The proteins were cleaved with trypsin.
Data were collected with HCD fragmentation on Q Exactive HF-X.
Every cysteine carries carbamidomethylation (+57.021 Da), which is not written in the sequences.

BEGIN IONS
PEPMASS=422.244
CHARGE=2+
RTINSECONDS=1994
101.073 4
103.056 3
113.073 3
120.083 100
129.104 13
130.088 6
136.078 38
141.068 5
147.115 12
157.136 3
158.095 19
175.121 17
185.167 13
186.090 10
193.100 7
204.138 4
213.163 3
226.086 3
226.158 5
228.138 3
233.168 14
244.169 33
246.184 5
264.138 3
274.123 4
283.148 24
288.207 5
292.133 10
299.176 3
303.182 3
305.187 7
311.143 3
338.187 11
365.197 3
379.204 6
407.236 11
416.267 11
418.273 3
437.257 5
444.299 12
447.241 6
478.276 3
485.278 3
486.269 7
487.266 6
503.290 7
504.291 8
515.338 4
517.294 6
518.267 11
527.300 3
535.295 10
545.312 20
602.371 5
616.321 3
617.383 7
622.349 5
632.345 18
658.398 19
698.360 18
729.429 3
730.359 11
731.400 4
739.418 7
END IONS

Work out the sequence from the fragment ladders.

Neutral mass 842.473 Da (precursor m/z 422.244, 2+).

Stepping through the y ions from the C-terminus, beginning from water plus a proton (19.018):
y1 175.121: +156.103 = R
y2 303.182: +128.061 = Q
y3 416.267: +113.085 = L/I
y4 545.312: +129.045 = E
y5 658.398: +113.086 = L/I
y6 729.429: +71.031 = A
The gap from the last y ion to the whole peptide (MH+) is 114.05, which corresponds to N

In the b series, reading runs from the N-terminus and begins at a proton (1.007):
b2 186.090: +185.083 = a gap consistent with A + N, or G + Q
b3 299.176: +113.086 = L/I

The peptide NALELQR is the match, with a theoretical mass of 842.461 Da. The masses do not tell L from I, so that choice is not read from the ladders.

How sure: confident, 99%
Labelled peaks: y(1) (175.121); y(2) (303.182); y(3) (416.267); y(4) (545.312); y(5) (658.398); y(6) (729.429); b(2) (186.090); b(3) (299.176); y(4)-H2O (527.300); a(2) (158.095); imm(Q) (101.073)